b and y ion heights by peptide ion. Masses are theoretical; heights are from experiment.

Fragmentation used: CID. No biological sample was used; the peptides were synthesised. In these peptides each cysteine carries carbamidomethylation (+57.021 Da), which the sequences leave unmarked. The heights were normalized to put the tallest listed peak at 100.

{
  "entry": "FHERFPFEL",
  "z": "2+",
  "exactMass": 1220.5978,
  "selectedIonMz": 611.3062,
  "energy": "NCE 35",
  "ions": [[261.145,1,"y2"],[285.135,21,"b2"],[285.643,2,"b4 2+"],[408.213,4,"y3"],[414.177,7,"b3"],[481.238,13,"b7 2+"],[505.266,10,"y4"],[537.772,26,"y8 2+"],[545.759,100,"b8 2+"],[570.278,7,"b4"],[652.334,5,"y5"],[717.347,15,"b5"],[808.435,7,"y6"],[814.399,2,"b6"],[937.478,32,"y7"],[961.468,10,"b7"],[1090.510,3,"b8"]]
}

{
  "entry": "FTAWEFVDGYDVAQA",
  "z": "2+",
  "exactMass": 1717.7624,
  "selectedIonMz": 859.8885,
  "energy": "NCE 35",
  "ions": [[289.151,8,"y3"],[388.219,2,"y4"],[503.246,27,"y5"],[506.240,9,"b4"],[635.282,24,"b5"],[666.309,16,"y6"],[723.331,21,"y7"],[782.351,26,"b6"],[838.358,100,"y8"],[881.419,58,"b7"],[937.426,24,"y9"],[996.446,38,"b8"],[1053.468,9,"b9"],[1084.495,44,"y10"],[1213.537,12,"y11"],[1216.531,58,"b10"],[1331.558,19,"b11"],[1399.616,4,"y12"],[1430.626,39,"b12"],[1501.663,28,"b13"]]
}

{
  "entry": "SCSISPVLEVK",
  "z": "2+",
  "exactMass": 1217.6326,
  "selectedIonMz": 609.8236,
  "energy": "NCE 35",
  "ions": [[246.181,7,"y2"],[248.070,33,"b2"],[335.102,14,"b3"],[375.224,6,"y3"],[448.186,11,"b4"],[488.308,6,"y4"],[535.218,11,"b5"],[566.308,6,"y10 2+"],[587.376,2,"y5"],[684.429,37,"y6"],[731.339,4,"b7"],[771.461,100,"y7"],[844.423,5,"b8"],[884.545,28,"y8"],[971.577,100,"y9"],[973.466,13,"b9"],[1072.534,8,"b10"]]
}

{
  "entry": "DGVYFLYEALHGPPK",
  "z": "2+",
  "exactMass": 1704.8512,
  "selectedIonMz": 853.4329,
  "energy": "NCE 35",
  "ions": [[244.166,3,"y2"],[272.124,7,"b3"],[341.218,32,"y3"],[360.214,2,"y7 2+"],[398.240,50,"y4"],[435.187,4,"b4"],[506.267,7,"y9 2+"],[535.299,44,"y5"],[562.809,7,"y10 2+"],[582.256,11,"b5"],[636.343,23,"y11 2+"],[648.383,24,"y6"],[654.817,2,"b11 2+"],[683.327,6,"b12 2+"],[695.340,42,"b6"],[717.874,43,"y12 2+"],[719.420,43,"y7"],[731.854,8,"b13 2+"],[767.409,13,"y13 2+"],[780.380,4,"b14 2+"],[795.919,30,"y14 2+"],[858.403,2,"b7"],[987.446,12,"b8"],[1011.526,100,"y9"],[1058.483,19,"b9"],[1124.610,67,"y10"],[1171.567,14,"b10"],[1271.678,36,"y11"],[1308.626,37,"b11"],[1365.647,46,"b12"],[1434.742,11,"y12"],[1462.700,5,"b13"],[1559.753,2,"b14"]]
}

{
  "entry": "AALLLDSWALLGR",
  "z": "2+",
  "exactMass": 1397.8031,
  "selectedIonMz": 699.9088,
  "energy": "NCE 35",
  "ions": [[232.140,48,"y2"],[256.166,12,"b3"],[345.224,60,"y3"],[369.250,33,"b4"],[458.309,74,"y4"],[459.246,21,"y8 2+"],[482.334,45,"b5"],[515.788,10,"y9 2+"],[529.346,74,"y5"],[572.330,17,"y10 2+"],[597.361,69,"b6"],[628.872,45,"y11 2+"],[664.390,36,"y12 2+"],[684.393,57,"b7"],[715.425,33,"y6"],[802.457,31,"y7"],[870.472,31,"b8"],[917.484,100,"y8"],[941.509,62,"b9"],[1030.568,74,"y9"],[1054.593,57,"b10"],[1143.652,19,"y10"],[1167.677,90,"b11"],[1224.699,10,"b12"]]
}

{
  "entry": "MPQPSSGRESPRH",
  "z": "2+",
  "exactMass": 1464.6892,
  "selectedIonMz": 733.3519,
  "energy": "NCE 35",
  "ions": [[357.159,4,"b3"],[409.231,3,"y3"],[496.263,13,"y4"],[541.244,1,"b5"],[555.276,7,"y10 2+"],[619.305,6,"y11 2+"],[625.305,3,"y5"],[628.276,1,"b6"],[655.817,100,"b12 2+"],[667.832,3,"y12 2+"],[685.297,2,"b7"],[841.398,3,"b8"],[970.441,19,"b9"],[1057.473,4,"b10"],[1109.545,3,"y10"],[1154.526,1,"b11"]]
}

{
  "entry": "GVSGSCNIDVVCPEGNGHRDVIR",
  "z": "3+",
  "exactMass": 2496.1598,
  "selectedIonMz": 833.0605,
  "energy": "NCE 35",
  "ions": [[301.151,1,"b4"],[387.271,3,"y3"],[388.183,4,"b5"],[426.744,2,"y7 2+"],[483.765,2,"y8 2+"],[512.276,10,"y9 2+"],[548.213,4,"b6"],[576.797,2,"y10 2+"],[625.323,30,"y11 2+"],[658.399,2,"y5"],[662.256,7,"b7"],[705.339,51,"y12 2+"],[754.873,43,"y13 2+"],[775.340,57,"b8"],[795.458,9,"y6"],[804.407,22,"y14 2+"],[852.480,2,"y7"],[861.921,100,"y15 2+"],[890.367,5,"b9"],[918.463,29,"y16 2+"],[920.391,3,"b18 2+"],[966.523,4,"y8"],[975.484,30,"y17 2+"],[989.436,5,"b10"],[998.442,3,"b19 2+"],[1023.544,1,"y9"],[1055.955,31,"b20 2+"],[1088.504,7,"b11"],[1099.016,30,"y19 2+"],[1127.526,23,"y20 2+"],[1162.031,11,"b22 2+"],[1171.042,40,"y21 2+"],[1220.576,1,"y22 2+"],[1248.535,2,"b12"],[1249.640,1,"y11"]]
}